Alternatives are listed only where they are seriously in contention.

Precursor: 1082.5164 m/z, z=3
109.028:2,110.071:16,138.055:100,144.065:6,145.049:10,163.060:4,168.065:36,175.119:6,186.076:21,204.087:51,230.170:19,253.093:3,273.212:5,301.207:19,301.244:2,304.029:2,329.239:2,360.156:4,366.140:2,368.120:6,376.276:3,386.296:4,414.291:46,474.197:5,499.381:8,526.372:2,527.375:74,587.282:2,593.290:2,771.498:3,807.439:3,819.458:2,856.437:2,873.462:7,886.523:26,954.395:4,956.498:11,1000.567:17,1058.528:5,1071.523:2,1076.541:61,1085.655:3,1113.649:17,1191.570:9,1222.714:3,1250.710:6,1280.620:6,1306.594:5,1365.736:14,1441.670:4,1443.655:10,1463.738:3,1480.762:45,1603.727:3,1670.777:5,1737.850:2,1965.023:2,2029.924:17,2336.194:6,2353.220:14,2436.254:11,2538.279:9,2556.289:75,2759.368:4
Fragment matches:
mz,ion
175.119,y1+ +R
873.462,y7+
301.207,b1+ +[+229.1629]-A
414.291,b2+ +L
527.375,b3+ +L
771.498,b5+ +PF
886.523,b6+ +D
1000.567,b7+ +N
1113.649,b8+ +L
1250.710,b9+ +H
1365.736,b10+ +D
1480.762,b11+ +D
1737.850,b13+ +PC[+57.0215]
856.437,y7-NH3+
1463.738,b11-NH3+
273.212,a1+
386.296,a2+
499.381,a3+
1085.655,a8+
1222.714,a9+
138.055,HexNAc fragment oxonium
144.065,HexNAc fragment oxonium
168.065,HexNAc-2H2O oxonium
186.076,HexNAc-H2O oxonium
204.087,HexNAc oxonium
366.140,HexHexNAc oxonium
2353.220,Y0+
2556.289,Y1+
2759.368,Y2+
253.093,internal HD
360.156,internal PFD
368.120,internal HDD
474.197,internal PFDN
587.282,internal PFDNL
110.071,immonium H
230.170,intact tag
Candidate: [+229.1629]-ALLPFDNLHDDPC[+57.0215]LLTN[+892.3172]R, very likely
Formula: C135[13C]4H222N29[15N]O56S
Calculated monoisotopic mass: 3244.5271 Da
Precursor mass error: +0.1 ppm
Measured neutral mass: 3244.527 Da
Stretches of unproven order: P4-F5, P12-C13, L14-N17

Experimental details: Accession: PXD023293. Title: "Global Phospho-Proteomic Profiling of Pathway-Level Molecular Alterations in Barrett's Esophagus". The specimen is from Homo sapiens. Conditions of this sample: material: esophageal biopsy; multiplexed: Barrett's esophagus, paired adjacent normal and non-Barrett's control biopsies. The digesting enzyme was trypsin. Measurements were performed with Q Exactive HF-X as the instrument. Processing: isotope clusters collapsed and converted to charge 1; other peaks left as measured.